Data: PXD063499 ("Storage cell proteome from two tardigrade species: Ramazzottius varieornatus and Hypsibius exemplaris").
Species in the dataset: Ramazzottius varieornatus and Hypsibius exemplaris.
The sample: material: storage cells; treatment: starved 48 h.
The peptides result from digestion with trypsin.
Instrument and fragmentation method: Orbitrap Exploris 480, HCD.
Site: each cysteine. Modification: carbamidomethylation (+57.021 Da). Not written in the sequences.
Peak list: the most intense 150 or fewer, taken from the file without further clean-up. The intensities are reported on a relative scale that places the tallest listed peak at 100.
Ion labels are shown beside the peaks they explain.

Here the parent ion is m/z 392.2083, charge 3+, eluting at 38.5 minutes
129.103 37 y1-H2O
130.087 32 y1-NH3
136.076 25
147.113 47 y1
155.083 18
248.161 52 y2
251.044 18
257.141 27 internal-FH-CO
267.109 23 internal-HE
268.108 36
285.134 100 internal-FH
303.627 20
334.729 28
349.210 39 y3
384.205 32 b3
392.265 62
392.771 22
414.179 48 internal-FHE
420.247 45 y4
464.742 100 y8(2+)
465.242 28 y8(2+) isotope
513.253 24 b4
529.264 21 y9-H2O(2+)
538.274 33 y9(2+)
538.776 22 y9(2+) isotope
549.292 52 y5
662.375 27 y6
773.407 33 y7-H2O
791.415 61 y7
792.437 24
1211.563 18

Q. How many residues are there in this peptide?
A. It has 10 residues.

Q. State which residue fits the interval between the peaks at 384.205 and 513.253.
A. The residue mass of glutamate (E) is 129.043, which matches the gap of 129.048.

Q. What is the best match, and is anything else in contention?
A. VFHELEATTK
Probability correct: 0.99

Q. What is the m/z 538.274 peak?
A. Assignment for m/z 538.274: y9(2+), i.e. the last 9 residues (FHELEATTK), charge 2+.

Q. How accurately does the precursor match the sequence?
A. m/z calculated: 392.2083. Resulting error: +0.1 ppm.